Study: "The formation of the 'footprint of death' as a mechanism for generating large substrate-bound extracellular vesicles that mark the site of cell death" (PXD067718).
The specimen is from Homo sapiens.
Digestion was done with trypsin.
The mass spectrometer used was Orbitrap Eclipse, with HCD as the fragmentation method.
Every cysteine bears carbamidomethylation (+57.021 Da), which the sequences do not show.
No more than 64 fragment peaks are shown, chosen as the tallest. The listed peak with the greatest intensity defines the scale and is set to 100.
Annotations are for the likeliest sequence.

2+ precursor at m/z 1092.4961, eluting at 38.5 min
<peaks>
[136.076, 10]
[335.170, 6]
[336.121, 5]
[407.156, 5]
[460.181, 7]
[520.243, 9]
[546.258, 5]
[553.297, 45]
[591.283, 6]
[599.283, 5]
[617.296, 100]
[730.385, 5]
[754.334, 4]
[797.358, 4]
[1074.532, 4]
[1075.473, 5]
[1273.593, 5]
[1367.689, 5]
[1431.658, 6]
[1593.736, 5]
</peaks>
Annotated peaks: 520.243: y4, 617.296: y5 +P, 730.385: y6 +I, 1593.736: y13, 797.358: y13(2+), 591.283: b6, 754.334: b7 +Y, 1075.473: b10 +SAY, 553.297: y5-CH4SO, 599.283: y5-H2O, 546.258: y9-H2O(2+), 460.181: b5-H2O, 336.121: int(GYD), 407.156: int(AGYD), 136.076: Imm-Y
Best candidate: AAGYDLYSAYDYTIPPM(+15.99)EK
Certainty: good, 90%
Modifications: oxidation on M17
Chemical formula: C100H142N20O33S
Theoretical neutral mass: 2182.9769 Da
Error: +0.3 ppm
Explained intensity: 89%
Bonds covered: 6 of 18
Taxon: Homo sapiens